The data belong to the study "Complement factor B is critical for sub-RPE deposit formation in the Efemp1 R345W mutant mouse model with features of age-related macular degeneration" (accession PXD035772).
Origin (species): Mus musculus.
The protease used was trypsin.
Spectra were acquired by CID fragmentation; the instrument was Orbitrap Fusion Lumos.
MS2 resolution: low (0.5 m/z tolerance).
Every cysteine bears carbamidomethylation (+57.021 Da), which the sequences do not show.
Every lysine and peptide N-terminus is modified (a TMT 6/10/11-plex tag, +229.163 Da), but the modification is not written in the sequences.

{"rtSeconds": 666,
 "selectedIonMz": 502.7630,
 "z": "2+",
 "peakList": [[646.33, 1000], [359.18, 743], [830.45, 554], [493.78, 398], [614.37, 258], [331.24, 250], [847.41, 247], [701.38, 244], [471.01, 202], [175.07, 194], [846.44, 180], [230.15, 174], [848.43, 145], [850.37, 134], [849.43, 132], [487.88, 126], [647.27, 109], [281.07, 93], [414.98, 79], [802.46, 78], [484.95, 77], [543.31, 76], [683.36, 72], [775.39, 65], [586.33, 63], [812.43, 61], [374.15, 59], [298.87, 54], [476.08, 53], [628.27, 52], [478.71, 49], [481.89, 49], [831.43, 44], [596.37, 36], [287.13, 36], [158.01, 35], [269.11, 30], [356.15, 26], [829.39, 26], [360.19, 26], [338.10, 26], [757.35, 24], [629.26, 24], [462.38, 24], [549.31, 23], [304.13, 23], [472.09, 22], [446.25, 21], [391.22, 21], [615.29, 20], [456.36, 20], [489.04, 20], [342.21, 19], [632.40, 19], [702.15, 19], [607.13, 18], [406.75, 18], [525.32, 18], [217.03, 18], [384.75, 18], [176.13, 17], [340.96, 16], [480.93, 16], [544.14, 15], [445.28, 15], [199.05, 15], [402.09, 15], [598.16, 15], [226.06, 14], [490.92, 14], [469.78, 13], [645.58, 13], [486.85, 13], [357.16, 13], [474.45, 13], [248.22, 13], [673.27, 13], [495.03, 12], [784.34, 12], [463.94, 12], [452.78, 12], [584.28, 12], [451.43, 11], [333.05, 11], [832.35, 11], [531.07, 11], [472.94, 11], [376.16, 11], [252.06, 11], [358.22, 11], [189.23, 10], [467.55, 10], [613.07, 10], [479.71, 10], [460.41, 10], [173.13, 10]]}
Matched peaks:
175.07,y1
304.13,y2
391.22,y3
462.38,y4
549.31,y5
646.33,y6
359.18,b1
543.31,b3
614.37,b4
701.38,b5
830.45,b6
158.01,y1-NH3
287.13,y2-NH3
374.15,y3-NH3
628.27,y6-H2O
596.37,b4-H2O
683.36,b5-H2O
812.43,b6-H2O
331.24,a1
586.33,a4
802.46,a6
493.78,p-H2O(2+)
360.19,b1+i
544.14,b3+i
615.29,b4+i
647.27,y6+i
831.43,b6+i
Sequence: EPSASER (99%)
PTMs: only the fixed ones
Precursor error: -2.3 ppm
Share of listed intensity explained: 63%
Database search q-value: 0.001
Species: Mus musculus
Measured neutral mass: 1003.511 Da
Residues whose order the peaks leave open: none